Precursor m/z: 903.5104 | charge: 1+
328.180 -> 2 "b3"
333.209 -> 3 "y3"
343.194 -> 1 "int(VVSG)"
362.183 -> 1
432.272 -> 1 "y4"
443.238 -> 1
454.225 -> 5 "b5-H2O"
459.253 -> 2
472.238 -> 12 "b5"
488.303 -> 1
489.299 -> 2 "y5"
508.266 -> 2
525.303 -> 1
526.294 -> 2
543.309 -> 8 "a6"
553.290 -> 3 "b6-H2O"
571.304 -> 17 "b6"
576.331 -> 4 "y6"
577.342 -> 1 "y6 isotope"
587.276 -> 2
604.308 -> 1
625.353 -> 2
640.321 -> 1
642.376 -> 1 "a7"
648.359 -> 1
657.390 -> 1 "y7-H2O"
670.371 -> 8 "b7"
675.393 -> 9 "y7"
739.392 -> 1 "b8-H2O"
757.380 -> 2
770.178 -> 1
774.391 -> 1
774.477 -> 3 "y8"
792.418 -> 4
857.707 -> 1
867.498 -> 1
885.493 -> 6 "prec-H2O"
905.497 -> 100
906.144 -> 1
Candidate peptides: {"EVVSGVVSK": "very high"}
Calculated monoisotopic mass: 902.5073 Da
Organism: Homo sapiens
Precursor neutral mass: 902.503 Da

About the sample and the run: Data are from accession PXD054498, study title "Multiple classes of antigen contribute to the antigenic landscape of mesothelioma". Taxonomy: Homo sapiens. Experimental condition: material: pleural effusion cells; clinical group: epithelioid malignant pleural mesothelioma; extract: HLA class I peptides (W6/32 immunoprecipitation). These are peptides measured without any protease digest. Spectra were acquired on Bruker Daltonics timsTOF series.